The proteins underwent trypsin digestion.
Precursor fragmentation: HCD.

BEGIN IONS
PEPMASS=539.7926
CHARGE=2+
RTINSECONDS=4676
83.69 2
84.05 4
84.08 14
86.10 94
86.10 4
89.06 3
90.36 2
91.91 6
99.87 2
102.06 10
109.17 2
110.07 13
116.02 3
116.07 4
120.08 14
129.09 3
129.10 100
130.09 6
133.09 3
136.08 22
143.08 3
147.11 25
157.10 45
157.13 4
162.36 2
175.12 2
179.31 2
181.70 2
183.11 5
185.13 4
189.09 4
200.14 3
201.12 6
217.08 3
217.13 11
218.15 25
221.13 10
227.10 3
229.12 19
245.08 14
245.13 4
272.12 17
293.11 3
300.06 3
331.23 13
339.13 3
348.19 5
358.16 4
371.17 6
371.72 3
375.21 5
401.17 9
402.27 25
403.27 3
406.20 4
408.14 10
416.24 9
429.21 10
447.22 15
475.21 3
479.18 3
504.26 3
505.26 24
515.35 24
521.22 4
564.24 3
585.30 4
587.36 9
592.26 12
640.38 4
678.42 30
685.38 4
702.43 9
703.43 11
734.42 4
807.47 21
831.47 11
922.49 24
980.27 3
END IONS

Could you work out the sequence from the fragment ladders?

The precursor at m/z 539.7926 with charge 2+ has a neutral mass of 1077.571 Da.

y fragments, read from the C-terminus, starting with one water and one proton (19.018):
y1 147.11: +128.09 = K
y2 218.15: +71.04 = A
y3 331.23: +113.08 = L/I
y4 402.27: +71.04 = A
y5 515.35: +113.08 = L/I
y6 678.42: +163.07 = Y
y7 807.47: +129.05 = E
y8 922.49: +115.02 = D
Delta mass, final y ion to intact peptide (MH+): 156.09 = possibly R, or G + V (order not shown)

The b ladder begins at 1.007 (a proton) and is read from the N-terminus:
b ion 157.10: +156.09 = possibly R, or G + V (order not shown)
b ion 272.12: +115.02 = D
b ion 401.17: +129.05 = E
b ion 564.24: +163.07 = Y

Combined: [156.09 Da]DEYLALAK. These steps give only the mass of each gap. I and L are not distinguished.

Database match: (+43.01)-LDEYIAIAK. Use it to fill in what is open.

The gap of 156.09 is (+43.01)-L, calculated 156.090.
The whole peptide comes to 1077.571 Da, against 1077.571 measured.

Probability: 99%
Assignments: 147.11 -> y1 | 218.15 -> y2 | 331.23 -> y3 | 402.27 -> y4 | 515.35 -> y5 | 678.42 -> y6 | 807.47 -> y7 | 922.49 -> y8 | 157.10 -> b1 | 272.12 -> b2 | 401.17 -> b3 | 564.24 -> b4 | 130.09 -> y1-NH3 | 200.14 -> y2-H2O | 201.12 -> y2-NH3 | 129.10 -> a1 | 157.13 -> int(IA-CO) | 185.13 -> int(IA) | 217.08 -> int(DE-CO) | 245.08 -> int(DE) | 293.11 -> int(EY) | 348.19 -> int(YIA) | 406.20 -> int(EYI) | 408.14 -> int(DEY) | 521.22 -> int(DEYI) | 84.05 -> imm E-H2O | 84.08 -> imm K-NH3 | 86.10 -> imm L/I | 102.06 -> imm E | 136.08 -> imm Y